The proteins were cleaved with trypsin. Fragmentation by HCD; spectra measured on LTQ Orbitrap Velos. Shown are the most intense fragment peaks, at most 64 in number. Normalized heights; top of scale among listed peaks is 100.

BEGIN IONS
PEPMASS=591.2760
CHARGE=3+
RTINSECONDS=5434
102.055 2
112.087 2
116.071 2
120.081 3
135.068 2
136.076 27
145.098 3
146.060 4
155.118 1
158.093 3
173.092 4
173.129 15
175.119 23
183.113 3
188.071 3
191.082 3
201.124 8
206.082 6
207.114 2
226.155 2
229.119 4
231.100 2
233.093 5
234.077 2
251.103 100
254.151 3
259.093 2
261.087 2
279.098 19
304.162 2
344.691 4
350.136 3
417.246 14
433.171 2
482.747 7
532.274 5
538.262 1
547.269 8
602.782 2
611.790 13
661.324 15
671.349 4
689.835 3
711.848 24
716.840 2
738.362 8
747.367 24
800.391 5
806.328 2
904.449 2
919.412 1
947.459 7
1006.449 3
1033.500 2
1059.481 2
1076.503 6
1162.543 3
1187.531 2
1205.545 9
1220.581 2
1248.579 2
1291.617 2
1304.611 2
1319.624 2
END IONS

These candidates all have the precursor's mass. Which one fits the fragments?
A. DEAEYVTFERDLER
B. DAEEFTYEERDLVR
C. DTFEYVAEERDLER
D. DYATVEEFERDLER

D, i.e. DYATVEEFERDLER. For the b and y ions, the match counts are 6 for A, 1 for B, 5 for C and 13 for D.

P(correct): 99%
Assignments: 102.055 E immonium, 112.087 R-NH3 immonium, 120.081 F immonium, 136.076 Y immonium, 145.098 int AT-CO, 158.093 y1-NH3, 173.092 int AT, 173.129 int TV-CO, 175.119 y1, 183.113 int TV-H2O, 201.124 int TV, 229.119 int VE, 231.100 int EE-CO, 251.103 a2, 259.093 int EE, 261.087 b2-H2O, 279.098 b2, 304.162 y2, 344.691 y5++, 350.136 b3, 417.246 y3, 433.171 b4-H2O, 482.747 y7++, 532.274 y4, 538.262 y8-H2O++, 547.269 y8++, 602.782 y9-H2O++, 611.790 y9++, 661.324 y10++, 671.349 y5-NH3, 711.848 y11++, 738.362 y12-H2O++, 747.367 y12++, 800.391 y6-NH3, 947.459 y7-NH3, 1076.503 y8-NH3, 1205.545 y9-NH3, 1304.611 y10-NH3